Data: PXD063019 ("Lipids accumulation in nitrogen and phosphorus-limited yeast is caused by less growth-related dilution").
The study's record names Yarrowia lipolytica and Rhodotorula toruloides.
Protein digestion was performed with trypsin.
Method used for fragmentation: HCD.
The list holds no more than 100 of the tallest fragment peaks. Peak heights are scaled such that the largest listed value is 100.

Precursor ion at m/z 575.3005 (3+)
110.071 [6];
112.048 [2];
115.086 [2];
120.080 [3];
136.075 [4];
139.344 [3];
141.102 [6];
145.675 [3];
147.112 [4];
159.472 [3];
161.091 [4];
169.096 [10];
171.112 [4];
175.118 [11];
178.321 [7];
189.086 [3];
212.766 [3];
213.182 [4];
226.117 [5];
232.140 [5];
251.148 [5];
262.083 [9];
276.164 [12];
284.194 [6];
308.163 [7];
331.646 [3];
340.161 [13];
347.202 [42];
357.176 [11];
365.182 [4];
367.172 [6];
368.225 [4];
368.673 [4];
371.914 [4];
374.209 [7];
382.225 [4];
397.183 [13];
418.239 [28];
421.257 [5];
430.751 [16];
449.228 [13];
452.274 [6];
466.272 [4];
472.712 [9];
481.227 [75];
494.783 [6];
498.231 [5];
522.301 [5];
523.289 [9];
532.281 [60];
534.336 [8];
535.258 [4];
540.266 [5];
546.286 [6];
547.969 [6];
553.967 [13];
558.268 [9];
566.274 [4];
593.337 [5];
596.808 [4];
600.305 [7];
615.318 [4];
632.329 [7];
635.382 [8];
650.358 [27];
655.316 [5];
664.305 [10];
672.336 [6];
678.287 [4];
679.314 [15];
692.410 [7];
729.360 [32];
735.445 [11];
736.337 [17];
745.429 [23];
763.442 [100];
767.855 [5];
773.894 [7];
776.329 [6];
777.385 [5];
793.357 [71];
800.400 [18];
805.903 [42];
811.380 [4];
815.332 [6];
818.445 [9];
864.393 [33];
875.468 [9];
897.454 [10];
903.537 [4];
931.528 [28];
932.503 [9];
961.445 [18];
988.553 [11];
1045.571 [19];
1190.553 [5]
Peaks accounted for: 175.118 = y1 +R | 276.164 = y2 +T | 347.202 = y3 +A | 418.239 = y4 +A | 532.281 = y5 +N | 679.314 = y6 +M[Oxidation] | 340.161 = y6^2 | 736.337 = y7 +G | 368.673 = y7^2 | 793.357 = y8 +G | 397.183 = y8^2 | 864.393 = y9 +A | 961.445 = y10 +P | 481.227 = y10^2 | 1190.553 = y13 +TGA | 664.305 = y14^2 +H | 777.385 = y16^2 +II | 805.903 = y17^2 +G | 171.112 = b2 +IG | 284.194 = b3 +I | 534.336 = b5 +IH | 635.382 = b6 +T | 692.410 = b7 +G | 763.442 = b8 +A | 382.225 = b8^2 | 430.751 = b9^2 +P | 931.528 = b10 +A | 466.272 = b10^2 | 988.553 = b11 +G | 494.783 = b11^2 | 1045.571 = b12 +G | 523.289 = b12^2 | 596.808 = b13^2 +M[Oxidation] | 615.318 = y6-64 | 308.163 = y6-64^2 | 331.646 = y6-17^2 | 672.336 = y7-64 | 729.360 = y8-64 | 776.329 = y8-17 | 365.182 = y8-64^2 | 800.400 = y9-64 | 897.454 = y10-64 | 449.228 = y10-64^2 | 472.712 = y10-17^2 | 745.429 = b8-18 | 735.445 = a8 | 903.537 = a10 | 553.967 = parent-64^3 | 141.102 = int. AP-28 | 169.096 = int. AP | 226.117 = int. GAP | 251.148 = int. IH | 262.083 = int. M[Oxidation]N | 367.172 = int. HTGA | 421.257 = int. GIIH | 110.071 = Imm-H
Proposed peptide: IGIIHTGAPAGGM[Oxidation]NAATR
Estimated probability: 99%
Mods: oxidation on M13
Precursor error: -2.2 ppm
Cleavages seen: 17 of 17
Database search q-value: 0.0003
Order not shown by the fragments: none